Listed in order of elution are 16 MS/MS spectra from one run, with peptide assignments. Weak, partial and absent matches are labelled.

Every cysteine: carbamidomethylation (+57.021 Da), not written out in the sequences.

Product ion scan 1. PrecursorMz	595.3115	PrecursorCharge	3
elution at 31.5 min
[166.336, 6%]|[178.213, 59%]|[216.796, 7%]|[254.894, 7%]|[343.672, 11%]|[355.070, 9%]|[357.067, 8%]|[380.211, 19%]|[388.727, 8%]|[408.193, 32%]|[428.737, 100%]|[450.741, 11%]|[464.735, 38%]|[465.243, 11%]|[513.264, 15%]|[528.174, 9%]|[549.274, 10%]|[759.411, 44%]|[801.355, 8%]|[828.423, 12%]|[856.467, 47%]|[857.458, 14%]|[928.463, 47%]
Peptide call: KGEPHHELPPGSTK[+114.0429]R
Estimated probability: 0.90
Mass error: +0.1 ppm
Share of listed intensity explained: 71%
Bond coverage: 6 of 14
Order taken from the database: G2-H5, P10-R15
Annotation: 428.737 is y7++, 928.463 is b8, 856.467 is y7, 759.411 is y6, 464.735 is b8++, 408.193 is b7++, 380.211 is y6++, 513.264 is b9++, 828.423 is y14++, 343.672 is b6++, 549.274 is b5

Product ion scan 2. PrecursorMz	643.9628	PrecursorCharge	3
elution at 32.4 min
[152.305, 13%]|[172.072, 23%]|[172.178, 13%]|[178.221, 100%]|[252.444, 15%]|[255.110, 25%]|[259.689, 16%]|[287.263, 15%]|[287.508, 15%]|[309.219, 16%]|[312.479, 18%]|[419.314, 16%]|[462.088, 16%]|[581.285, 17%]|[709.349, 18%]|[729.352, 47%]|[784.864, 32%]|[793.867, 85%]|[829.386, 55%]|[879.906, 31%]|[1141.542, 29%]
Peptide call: GNTAEGCVHETQEK[+114.0429]QK
Estimated probability: 0.70
Alternatives: GNTAEGCVHETQEKQK[+114.0429] - 0.20
Same sequence; the site is what is uncertain.
Annotation (top candidate): 793.867 is y12++, 829.386 is y13++, 729.352 is y11++, 784.864 is y12-H2O++, 879.906 is y14++, 255.110 is b3-H2O, 172.072 is b2

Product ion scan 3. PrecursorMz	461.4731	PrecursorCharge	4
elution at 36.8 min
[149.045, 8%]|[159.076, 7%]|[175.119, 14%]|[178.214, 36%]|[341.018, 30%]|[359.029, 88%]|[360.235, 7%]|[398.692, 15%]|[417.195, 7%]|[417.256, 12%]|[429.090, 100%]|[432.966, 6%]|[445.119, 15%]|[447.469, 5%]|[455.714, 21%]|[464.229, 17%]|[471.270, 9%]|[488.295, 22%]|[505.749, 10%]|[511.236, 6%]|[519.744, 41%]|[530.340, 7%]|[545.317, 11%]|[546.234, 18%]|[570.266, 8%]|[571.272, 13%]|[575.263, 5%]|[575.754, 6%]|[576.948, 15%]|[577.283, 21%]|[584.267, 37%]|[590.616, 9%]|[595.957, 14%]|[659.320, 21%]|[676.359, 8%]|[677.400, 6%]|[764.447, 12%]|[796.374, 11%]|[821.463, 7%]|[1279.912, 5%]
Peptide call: RMEELHNQEMQK[+114.0429]R
Estimated probability: 0.99
Mass error: +0.4 ppm
Share of listed intensity explained: 33%
Bond coverage: 10 of 12
Order taken from the database: R1-E3
Annotation: 519.744 is b8++, 584.267 is b9++, 659.320 is b5, 455.714 is b7++, 546.234 is b4, 398.692 is b6++, 175.119 is y1, 417.256 is y2, 545.317 is y3, 796.374 is b6, 676.359 is y4, 417.195 is b3, 575.754 is b9-NH3++, 511.236 is b8-NH3++, 575.263 is b9-H2O++

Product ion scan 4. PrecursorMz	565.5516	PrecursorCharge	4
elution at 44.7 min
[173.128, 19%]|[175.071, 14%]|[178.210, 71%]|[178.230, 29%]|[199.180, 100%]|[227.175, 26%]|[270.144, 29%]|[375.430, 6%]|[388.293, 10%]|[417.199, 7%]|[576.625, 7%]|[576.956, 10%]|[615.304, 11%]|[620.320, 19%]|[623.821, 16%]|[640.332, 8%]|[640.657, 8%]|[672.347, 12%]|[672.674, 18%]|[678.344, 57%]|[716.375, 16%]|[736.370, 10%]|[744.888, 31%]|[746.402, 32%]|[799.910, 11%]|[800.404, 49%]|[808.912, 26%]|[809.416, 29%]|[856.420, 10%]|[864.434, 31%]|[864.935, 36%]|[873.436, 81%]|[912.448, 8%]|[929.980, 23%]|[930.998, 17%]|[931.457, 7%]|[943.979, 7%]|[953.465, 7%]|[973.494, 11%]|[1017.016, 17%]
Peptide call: IISSIEQK[+114.0429]EENKGGEDKLK
Estimated probability: 0.95
Alternatives: IISSIEQKEENK[+114.0429]GGEDKLK - 0.05
Same sequence; the site is what is uncertain.
Mass error: +0.8 ppm
Share of listed intensity explained: 70%
Bond coverage: 9 of 18
Order taken from the database: E9-K12, G13-D16, K17-K19
Annotation (top candidate): 199.180 is a2, 873.436 is y14++, 678.344 is y17+++, 800.404 is y13-NH3++, 864.935 is y14-NH3++, 746.402 is y7, 744.888 is y12++, 864.434 is y14-H2O++, 809.416 is y13++ 13C, 808.912 is y13++, 227.175 is b2, 929.980 is y15++, 620.320 is y15+++, 1017.016 is y17++, 623.821 is y11++, 175.071 is int(SS), 672.347 is y6-NH3, 615.304 is y11-NH3++, 973.494 is y16++, 799.910 is y13-H2O++, 736.370 is y12-NH3++, 388.293 is y3, 417.199 is int(SSIE)

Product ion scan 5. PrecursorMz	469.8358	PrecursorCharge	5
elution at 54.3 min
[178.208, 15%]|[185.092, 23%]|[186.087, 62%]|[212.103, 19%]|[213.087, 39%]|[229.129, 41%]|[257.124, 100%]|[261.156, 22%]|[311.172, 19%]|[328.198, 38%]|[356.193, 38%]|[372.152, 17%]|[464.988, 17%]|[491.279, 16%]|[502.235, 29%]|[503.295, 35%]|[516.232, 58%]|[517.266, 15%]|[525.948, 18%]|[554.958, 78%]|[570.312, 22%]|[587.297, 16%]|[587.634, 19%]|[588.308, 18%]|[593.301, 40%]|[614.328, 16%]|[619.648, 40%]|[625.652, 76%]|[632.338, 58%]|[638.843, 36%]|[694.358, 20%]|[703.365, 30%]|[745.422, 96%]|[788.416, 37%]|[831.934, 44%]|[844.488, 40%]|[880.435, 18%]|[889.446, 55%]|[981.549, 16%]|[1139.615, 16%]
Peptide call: GGAAVDPDSGLEHSAHVLEK[+114.0429]GGK
Estimated probability: 0.99
Mass error: +0.8 ppm
Share of listed intensity explained: 80%
Bond coverage: 16 of 22
Order taken from the database: G1-A3, G10-L11, S14-A15, G21-K23
Annotation: 257.124 is b4, 745.422 is y6, 554.958 is y15+++, 625.652 is y17+++, 186.087 is b3, 632.338 is y5, 889.446 is y16++, 831.934 is y15++, 229.129 is a4, 844.488 is y7, 593.301 is y16+++, 213.087 is int(DP), 356.193 is b5, 328.198 is a5, 788.416 is y14++, 638.843 is y11++, 503.295 is y4, 703.365 is y12++, 185.092 is int(DP-CO), 261.156 is y3, 570.312 is y10++, 694.358 is y12-H2O++, 880.435 is y16-H2O++, 525.948 is y14+++, 614.328 is y5-H2O, 1139.615 is y10, 491.279 is y8++, 981.549 is y8

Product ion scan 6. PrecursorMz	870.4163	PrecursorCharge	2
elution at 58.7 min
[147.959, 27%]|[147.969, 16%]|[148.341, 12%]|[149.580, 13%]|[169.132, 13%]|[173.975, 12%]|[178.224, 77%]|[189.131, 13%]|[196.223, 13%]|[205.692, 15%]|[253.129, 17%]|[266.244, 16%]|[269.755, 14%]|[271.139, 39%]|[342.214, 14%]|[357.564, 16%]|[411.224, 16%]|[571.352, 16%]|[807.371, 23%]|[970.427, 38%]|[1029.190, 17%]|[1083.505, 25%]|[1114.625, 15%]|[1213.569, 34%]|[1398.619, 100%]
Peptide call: VK[+114.0429]GEEIYSMDEGIR
Estimated probability: 0.90
Mass error: -0.9 ppm
Share of listed intensity explained: 33%
Bond coverage: 4 of 13
Order taken from the database: V1-K2, G3-E5, S8-R14
Annotation: 1398.619 is y12, 970.427 is y8, 1083.505 is y9, 807.371 is y7, 342.214 is b2

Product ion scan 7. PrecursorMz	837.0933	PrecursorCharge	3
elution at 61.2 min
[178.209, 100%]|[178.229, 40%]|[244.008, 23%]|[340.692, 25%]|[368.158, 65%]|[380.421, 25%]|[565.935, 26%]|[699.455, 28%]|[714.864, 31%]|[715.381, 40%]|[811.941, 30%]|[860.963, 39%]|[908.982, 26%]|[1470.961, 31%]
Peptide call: [-17.0265]-QQQMPPPPPPPPPPPPAGGTGGK[+114.0429]GK
Estimated probability: 0.45
Alternatives: [-17.0265]-QQQMPPPPPPPPPPPPAGGTGGKGK[+114.0429] - 0.15; another sequence or form - 0.40
Same sequence; the site is what is uncertain.
Annotation (top candidate): 368.158 is b3, 811.941 is y17++, 908.982 is y19++

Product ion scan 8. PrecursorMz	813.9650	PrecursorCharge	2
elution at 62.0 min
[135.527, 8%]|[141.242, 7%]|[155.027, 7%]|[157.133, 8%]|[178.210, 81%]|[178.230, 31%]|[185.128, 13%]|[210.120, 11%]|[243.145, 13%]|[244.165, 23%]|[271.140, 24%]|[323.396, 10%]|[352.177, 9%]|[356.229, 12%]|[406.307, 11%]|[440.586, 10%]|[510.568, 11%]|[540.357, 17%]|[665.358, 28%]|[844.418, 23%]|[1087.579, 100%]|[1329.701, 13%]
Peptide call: AIIK[+114.0429]PQYVDQIPK
Estimated probability: 0.90
Mass error: +0.8 ppm
Share of listed intensity explained: 46%
Bond coverage: 4 of 12
Order taken from the database: A1-I2, P5-I11, P12-K13
Annotation: 1087.579 is y9, 665.358 is y10++, 244.165 is y2, 540.357 is b4, 1329.701 is y10, 185.128 is b2, 356.229 is int(IK[+114.0429]), 157.133 is a2

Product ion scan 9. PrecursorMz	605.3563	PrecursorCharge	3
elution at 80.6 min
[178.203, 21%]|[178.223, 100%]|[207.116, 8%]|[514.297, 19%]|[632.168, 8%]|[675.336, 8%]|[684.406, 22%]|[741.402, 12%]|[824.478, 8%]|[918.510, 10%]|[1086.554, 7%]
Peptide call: FGTSLK[+114.0429]IGIVGLPNVGK
Estimated probability: 0.60
Alternatives: another sequence or form - 0.40
Annotation: 684.406 is y7, 514.297 is y5, 918.510 is b8

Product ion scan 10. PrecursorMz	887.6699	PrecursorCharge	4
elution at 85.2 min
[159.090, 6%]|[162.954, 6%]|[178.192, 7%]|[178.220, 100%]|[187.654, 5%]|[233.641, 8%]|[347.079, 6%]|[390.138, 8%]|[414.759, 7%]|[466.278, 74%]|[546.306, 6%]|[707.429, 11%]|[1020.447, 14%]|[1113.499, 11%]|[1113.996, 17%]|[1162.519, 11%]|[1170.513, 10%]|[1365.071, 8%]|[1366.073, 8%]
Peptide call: YSKVNK[+114.0429]EEETDENETEWLMEEIQLPPPR
Estimated probability: 0.30
Alternatives: YSK[+114.0429]VNKEEETDENETEWLMEEIQLPPPR - 0.30; another sequence or form - 0.40
Same sequence; the site is what is uncertain.
Annotation (top candidate): 466.278 is y4, 1020.447 is b16++, 707.429 is y6, 233.641 is y4++, 159.090 is imm W

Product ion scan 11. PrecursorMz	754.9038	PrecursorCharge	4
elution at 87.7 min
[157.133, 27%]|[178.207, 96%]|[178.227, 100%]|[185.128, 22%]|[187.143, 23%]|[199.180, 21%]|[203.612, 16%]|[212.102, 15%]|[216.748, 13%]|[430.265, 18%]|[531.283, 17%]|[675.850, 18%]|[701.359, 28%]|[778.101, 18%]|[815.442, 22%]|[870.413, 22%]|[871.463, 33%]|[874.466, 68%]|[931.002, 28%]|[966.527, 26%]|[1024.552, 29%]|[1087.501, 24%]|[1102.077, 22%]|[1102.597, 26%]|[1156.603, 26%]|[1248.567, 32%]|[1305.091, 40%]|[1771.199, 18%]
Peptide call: KGTDLWLGVDALGLNIYEKDDK[+114.0429]LTPK
Estimated probability: 0.35
Alternatives: KGTDLWLGVDALGLNIYEK[+114.0429]DDKLTPK - 0.35; KGTDLWLGVDALGLNIYEKDDKLTPK[+114.0429] - 0.20
Same sequence; the site is what is uncertain.
Annotation (top candidate): 874.466 is y14++, 871.463 is b8, 701.359 is b6, 931.002 is y15++, 1156.603 is b11, 966.527 is y16++, 1102.077 is y19++, 675.850 is y10++

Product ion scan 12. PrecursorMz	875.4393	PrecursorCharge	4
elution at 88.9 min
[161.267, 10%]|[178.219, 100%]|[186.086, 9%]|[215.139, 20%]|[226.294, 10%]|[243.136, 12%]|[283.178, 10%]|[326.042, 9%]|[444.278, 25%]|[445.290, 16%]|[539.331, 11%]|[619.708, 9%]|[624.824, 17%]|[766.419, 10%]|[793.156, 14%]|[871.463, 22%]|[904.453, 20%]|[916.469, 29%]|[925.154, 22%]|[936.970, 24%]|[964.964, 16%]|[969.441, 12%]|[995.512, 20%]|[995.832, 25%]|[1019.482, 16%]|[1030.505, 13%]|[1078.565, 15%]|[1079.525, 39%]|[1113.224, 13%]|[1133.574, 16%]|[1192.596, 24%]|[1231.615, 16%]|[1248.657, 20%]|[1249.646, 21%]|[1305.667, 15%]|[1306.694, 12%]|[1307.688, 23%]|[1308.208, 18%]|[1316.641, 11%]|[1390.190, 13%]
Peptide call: YGLEGTVFFEEKDK[+114.0429]PNPQLIYDDEIPSLK
Estimated probability: 0.45
Alternatives: YGLEGTVFFEEK[+114.0429]DKPNPQLIYDDEIPSLK - 0.45
Same sequence; the site is what is uncertain.
Annotation (top candidate): 1079.525 is y9, 916.469 is y8, 444.278 is y4, 1192.596 is y10, 871.463 is y15++, 1390.190 is y22++, 1316.641 is y21++

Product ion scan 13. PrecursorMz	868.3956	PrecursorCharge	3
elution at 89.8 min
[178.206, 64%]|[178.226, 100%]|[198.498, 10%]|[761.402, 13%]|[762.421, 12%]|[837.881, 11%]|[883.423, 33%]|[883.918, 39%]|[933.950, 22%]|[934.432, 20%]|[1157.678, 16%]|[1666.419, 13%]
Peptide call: FDSNCITPGTEFMDNLAK[+114.0429]CLR
Estimated probability: 0.60
Alternatives: another sequence or form - 0.40
Annotation: 883.918 is y14++ 13C, 883.423 is y14++, 933.950 is y15++, 761.402 is y5

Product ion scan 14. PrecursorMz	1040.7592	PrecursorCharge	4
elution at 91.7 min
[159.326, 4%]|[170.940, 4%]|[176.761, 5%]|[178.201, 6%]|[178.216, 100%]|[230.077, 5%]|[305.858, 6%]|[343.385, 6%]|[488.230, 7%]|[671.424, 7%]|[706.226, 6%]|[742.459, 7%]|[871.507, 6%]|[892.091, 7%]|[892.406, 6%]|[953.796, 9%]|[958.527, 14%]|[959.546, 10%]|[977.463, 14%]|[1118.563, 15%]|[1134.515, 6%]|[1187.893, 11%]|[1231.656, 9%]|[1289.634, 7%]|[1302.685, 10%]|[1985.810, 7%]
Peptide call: NMK[+114.0429]LADDVDLEQVANETHGHVGADLAALCSEAALQAIR
Estimated probability: 0.60
Alternatives: another sequence or form - 0.40
Annotation: 1118.563 is y10, 958.527 is y9, 1302.685 is y12, 1231.656 is y11, 488.230 is b3, 742.459 is y7, 671.424 is y6, 892.091 is b24+++, 871.507 is y8

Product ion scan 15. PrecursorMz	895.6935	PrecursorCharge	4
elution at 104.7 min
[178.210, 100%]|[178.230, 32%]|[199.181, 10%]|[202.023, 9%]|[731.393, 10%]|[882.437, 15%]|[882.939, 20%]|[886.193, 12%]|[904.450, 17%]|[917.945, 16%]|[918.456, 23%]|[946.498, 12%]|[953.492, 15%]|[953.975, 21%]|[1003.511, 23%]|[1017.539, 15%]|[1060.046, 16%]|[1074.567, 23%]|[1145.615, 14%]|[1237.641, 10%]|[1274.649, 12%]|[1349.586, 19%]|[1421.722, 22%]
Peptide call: NMITGTSQADCAVLIVAAGVGEFEAGISK[+114.0429]NGQTR
Estimated probability: 0.90
Mass error: -0.2 ppm
Share of listed intensity explained: 41%
Bond coverage: 10 of 33
Order taken from the database: N1-V13, L14-V16, G19-E22, S28-R34
Annotation: 1074.567 is y9, 1421.722 is y12, 882.939 is y16++ 13C, 1349.586 is b13, 904.450 is y7, 917.945 is y17++, 1017.539 is y8, 953.492 is y18++, 882.437 is y16++, 1145.615 is y10, 1274.649 is y11

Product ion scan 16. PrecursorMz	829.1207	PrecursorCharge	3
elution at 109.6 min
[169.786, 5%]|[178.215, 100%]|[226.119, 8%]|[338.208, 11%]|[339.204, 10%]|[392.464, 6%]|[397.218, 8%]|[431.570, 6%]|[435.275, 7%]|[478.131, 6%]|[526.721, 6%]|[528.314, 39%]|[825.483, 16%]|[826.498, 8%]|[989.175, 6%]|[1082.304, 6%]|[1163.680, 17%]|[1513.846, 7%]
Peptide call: [-17.0265]-QILLGPNTGLSGGMPGALPSLPGK[+114.0429]I
Estimated probability: 0.60
Alternatives: another sequence or form - 0.40
Annotation: 528.314 is y4, 1163.680 is y11, 825.483 is y7, 338.208 is b3, 339.204 is int(PGAL), 226.119 is int(PGA), 397.218 is int(PGK[+114.0429])

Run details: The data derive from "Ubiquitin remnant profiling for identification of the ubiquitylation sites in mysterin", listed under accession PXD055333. The sample was taken from Homo sapiens. HEK293T lysates trypsin-digested; K-ε-GG ubiquitin remnant peptides enriched (PTMScan kit); EASY-nLC 1200 C18 120-min gradient; Orbitrap Fusion Lumos DDA, HCD 30%. Experimental condition: strain: HEK293T; material: cells; genotype: mysterin wild type overexpression; extract: K-ε-GG ubiquitin remnant peptide enrichment. Cleavage enzyme: trypsin. The peptide ions were fragmented by HCD; the mass spectrometer was Orbitrap Fusion Lumos.